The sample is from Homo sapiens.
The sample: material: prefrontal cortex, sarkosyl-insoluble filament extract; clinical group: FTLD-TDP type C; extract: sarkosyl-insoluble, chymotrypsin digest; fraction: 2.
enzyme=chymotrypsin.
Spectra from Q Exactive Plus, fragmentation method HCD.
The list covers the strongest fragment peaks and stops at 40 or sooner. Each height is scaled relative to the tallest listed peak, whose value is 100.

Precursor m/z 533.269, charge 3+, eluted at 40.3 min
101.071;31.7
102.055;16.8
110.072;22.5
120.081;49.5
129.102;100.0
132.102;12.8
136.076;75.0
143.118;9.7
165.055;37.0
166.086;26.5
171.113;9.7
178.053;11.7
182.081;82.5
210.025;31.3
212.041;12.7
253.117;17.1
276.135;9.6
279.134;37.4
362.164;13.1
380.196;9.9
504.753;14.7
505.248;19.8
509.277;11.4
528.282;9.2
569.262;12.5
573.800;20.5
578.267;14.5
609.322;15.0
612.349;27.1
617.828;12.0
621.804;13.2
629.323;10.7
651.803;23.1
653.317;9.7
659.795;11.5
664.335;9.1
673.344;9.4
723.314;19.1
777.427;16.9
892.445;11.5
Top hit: ASKRAVEFQEAQAY
Posterior probability: 90%
Modifications: none
Elemental formula: C70H108N20O23
Calculated monoisotopic mass: 1596.7896 Da
Explained intensity: 37%
Bonds covered: 5 of 13
Protein match: Ras-related protein Rab-5C (RAB5C, P51148)
Protein positions: 139-152
Taxon: Homo sapiens
Residues whose order the peaks leave open: A1-Q9
Fragment ions: immonium Q 101.071 | immonium E 102.055 | immonium F 120.081 | immonium Y 136.076 | y1 182.081 | y2 253.117 | b9++ 509.277 | b10++ 573.800 | b11++ 609.322 | b12-H2O++ 664.335 | b12++ 673.344